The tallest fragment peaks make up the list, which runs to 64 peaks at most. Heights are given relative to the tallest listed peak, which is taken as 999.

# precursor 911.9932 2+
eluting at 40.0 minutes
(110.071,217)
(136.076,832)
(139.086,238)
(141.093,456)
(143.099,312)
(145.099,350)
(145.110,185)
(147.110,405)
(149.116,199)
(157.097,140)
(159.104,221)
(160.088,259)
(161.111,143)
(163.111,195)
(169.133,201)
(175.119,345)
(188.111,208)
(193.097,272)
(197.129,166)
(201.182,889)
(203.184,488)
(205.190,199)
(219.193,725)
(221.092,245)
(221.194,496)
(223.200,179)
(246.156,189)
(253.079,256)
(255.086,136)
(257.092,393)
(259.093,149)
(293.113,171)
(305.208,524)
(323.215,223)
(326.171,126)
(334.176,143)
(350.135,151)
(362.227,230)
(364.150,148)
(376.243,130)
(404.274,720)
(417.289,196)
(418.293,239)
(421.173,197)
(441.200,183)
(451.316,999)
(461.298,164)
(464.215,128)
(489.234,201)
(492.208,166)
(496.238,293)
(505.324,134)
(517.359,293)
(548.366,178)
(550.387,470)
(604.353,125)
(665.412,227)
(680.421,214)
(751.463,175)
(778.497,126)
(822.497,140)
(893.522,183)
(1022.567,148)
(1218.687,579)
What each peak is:
y1+	451.316
imm Y	136.076
y8+	1218.687
y2+	550.387
y3+	665.412
int GYEA	421.173
int PVED	441.200
y5+	893.522
int GYE	350.135
y6+	1022.567
int YEA	364.150
b3+	334.176
y4+	778.497
int PVE	326.171
What it could be: {"LGYEAAPVEDIDVK(itraq8)": "near certain"}
Modified residues: an iTRAQ 8-plex tag on K14
Formula: C75[13C]7H131N18[15N]O27
Calculated monoisotopic mass: 1821.9667 Da
Mass error: +2.8 ppm
Backbone bonds with an ion: 8 of 13
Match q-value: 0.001
Protein match: Putative E1b-55kD-associated protein (C7M84_014819, A0A3R7SMF4)
Organism: Penaeus vannamei
Neutral mass: 1821.972 Da
Residues the ladder does not order: L1-Y3, E4-A6, P7-V8

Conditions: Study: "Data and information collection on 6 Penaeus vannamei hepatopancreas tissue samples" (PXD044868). Derived from Penaeus vannamei. Sample details: material: hepatopancreas; treatment: white spot syndrome virus infection; time: 12 h post infection. The digest was prepared with trypsin. Mass spectrometer: Q Exactive HF.